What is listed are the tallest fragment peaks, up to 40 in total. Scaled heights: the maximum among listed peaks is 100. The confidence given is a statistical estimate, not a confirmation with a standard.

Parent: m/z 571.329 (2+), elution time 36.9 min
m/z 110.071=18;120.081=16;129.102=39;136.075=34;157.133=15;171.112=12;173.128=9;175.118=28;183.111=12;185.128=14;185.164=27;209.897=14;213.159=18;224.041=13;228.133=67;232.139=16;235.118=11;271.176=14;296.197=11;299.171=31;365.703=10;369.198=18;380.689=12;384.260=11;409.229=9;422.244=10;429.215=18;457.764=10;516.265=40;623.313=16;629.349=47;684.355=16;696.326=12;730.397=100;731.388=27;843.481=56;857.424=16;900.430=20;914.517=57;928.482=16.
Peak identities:
* 175.12 = y1
* 232.14 = y2
* 369.20 = y3
* 516.27 = y4
* 629.35 = y5
* 730.40 = y6
* 365.70 = y6^2
* 843.48 = y7
* 422.24 = y7^2
* 914.52 = y8
* 457.76 = y8^2
* 228.13 = b3
* 299.17 = b4
* 271.18 = a4
* 157.13 = AL-CO internal
* 171.11 = VA internal
* 185.13 = AL internal
* 110.07 = Imm-H
* 120.08 = Imm-F
Candidates:
1) AGVALTLFHGR [near certain, 99%]
Mods: none
Chemical formula: C52H84N16O13
Monoisotopic mass: 1140.6404 Da
Matched intensity: 62%
Bond coverage: 8 of 10
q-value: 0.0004
Residues whose order the peaks leave open: A1-V3

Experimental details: Enzymatic digestion was performed using trypsin. Data were collected on Q Exactive HF.